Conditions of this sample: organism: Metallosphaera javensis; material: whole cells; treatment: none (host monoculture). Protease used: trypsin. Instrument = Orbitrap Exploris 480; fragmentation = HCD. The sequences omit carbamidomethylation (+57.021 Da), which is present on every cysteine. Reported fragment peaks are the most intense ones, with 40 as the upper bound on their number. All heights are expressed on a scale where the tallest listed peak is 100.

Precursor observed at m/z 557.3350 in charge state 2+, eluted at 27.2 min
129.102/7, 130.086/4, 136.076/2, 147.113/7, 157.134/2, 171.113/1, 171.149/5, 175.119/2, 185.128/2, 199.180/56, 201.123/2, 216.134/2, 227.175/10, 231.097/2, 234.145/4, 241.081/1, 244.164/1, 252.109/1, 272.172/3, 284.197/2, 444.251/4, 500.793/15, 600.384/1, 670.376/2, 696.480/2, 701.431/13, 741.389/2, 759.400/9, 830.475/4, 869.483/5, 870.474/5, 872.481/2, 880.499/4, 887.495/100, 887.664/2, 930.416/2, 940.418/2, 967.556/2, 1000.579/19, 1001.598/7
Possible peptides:
1) IIGETRPLSK, 0.99
Calculated monoisotopic mass: 1112.6554 Da
Precursor mass error: +0.1 ppm
Intensity explained: 84%
Bond coverage: 7 of 9
Neutral mass: 1112.655 Da
Cleavage: one end was not made by the enzyme
Peak annotations:
  147.113 y1
  234.145 y2
  600.384 y5
  701.431 y6
  830.475 y7
  887.495 y8
  444.251 y8++
  1000.579 y9
  500.793 y9++
  227.175 b2
  284.197 b3
  967.556 b9
  129.102 y1-H2O
  130.086 y1-NH3
  216.134 y2-H2O
  869.483 y8-H2O
  870.474 y8-NH3
  199.180 a2
  171.113 internal-IG
  201.123 internal-LS
  231.097 internal-ET